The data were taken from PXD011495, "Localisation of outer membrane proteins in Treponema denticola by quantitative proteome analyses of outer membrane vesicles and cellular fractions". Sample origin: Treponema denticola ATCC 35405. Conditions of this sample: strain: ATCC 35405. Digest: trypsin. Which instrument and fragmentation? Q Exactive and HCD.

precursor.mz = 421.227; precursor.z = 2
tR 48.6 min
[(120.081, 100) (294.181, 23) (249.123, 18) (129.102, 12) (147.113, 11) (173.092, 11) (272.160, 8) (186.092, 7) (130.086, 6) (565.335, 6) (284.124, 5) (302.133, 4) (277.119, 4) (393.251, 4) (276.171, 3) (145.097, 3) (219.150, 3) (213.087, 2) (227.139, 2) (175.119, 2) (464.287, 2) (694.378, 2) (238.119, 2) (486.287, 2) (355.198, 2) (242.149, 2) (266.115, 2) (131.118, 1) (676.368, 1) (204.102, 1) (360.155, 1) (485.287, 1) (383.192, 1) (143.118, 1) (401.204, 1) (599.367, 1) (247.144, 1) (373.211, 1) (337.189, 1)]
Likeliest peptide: FETAVFK
Probability: 99%
Elemental formula: C41H60N8O11; Explained intensity: 88%; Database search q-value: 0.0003; Observed mass: 840.439 Da; Stretches of unproven order: none
Fragment matches: 147.113 -> y1; 294.181 -> y2; 393.251 -> y3; 464.287 -> y4; 565.335 -> y5; 694.378 -> y6; 277.119 -> b2; 129.102 -> y1-H2O; 130.086 -> y1-NH3; 276.171 -> y2-H2O; 676.368 -> y6-H2O; 360.155 -> b3-H2O; 249.123 -> a2; 145.097 -> int(TA-CO); 173.092 -> int(TA); 219.150 -> int(VF-CO); 247.144 -> int(VF); 272.160 -> int(TAV); 284.124 -> int(ETA-H2O); 302.133 -> int(ETA); 401.204 -> int(ETAV); 120.081 -> Imm-F